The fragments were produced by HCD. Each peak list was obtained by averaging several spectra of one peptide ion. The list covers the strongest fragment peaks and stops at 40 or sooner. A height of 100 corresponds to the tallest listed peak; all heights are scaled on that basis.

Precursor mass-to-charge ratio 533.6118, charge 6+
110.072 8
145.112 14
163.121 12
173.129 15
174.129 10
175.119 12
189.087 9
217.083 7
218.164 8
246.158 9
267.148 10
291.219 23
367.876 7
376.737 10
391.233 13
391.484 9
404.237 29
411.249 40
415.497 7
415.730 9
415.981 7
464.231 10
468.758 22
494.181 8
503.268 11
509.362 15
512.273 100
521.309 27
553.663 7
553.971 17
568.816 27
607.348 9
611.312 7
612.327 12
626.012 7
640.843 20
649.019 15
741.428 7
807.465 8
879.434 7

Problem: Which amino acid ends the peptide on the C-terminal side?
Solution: R, that is, arginine.

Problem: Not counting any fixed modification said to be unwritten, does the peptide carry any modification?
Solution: Yes - an iTRAQ 4-plex tag on the N-terminus, an iTRAQ 4-plex tag on K3, phosphorylation on S5, an iTRAQ 4-plex tag on K8, carbamidomethylation on C12, carbamidomethylation on C20 and an iTRAQ 4-plex tag on K21.

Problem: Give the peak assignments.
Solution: y1 +R = 175.12; y3 +C(+57.02)K(+144.10) = 607.35; y5 +TV = 807.47; y5^2 = 404.24; y6^2 +E = 468.76; y7^2 +S = 512.27; y8^2 +I = 568.82; y9^2 +S = 612.33; y10^2 +G = 640.84; b1 +(+144.10)-T = 246.16; b4^2 +PK(+144.10)H = 376.74; b10^3 = 553.97; y7-18^2 = 503.27; b5-98^2 = 411.25; a1 = 218.16; int(SE-28) = 189.09; int(SE) = 217.08; int(PIK(+144.10)EE) = 741.43; immonium H = 110.07; tag ion = 145.11

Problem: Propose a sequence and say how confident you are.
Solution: (+144.10)-TPK(+144.10)HS(+79.97)PIK(+144.10)EEPC(+57.02)GSISETVC(+57.02)K(+144.10)R (fairly high, 95%)

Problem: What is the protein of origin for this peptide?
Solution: Male-specific lethal 1 homolog (Msl1, Q6PDM1), residues 360 to 381.

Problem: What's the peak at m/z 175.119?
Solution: At m/z 175.119: y1, corresponding to the last residue (R), charge 1+.

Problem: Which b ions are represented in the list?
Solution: b1, b4 and b10.

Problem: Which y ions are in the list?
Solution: y1, y3, y5, y6, y7, y8, y9 and y10.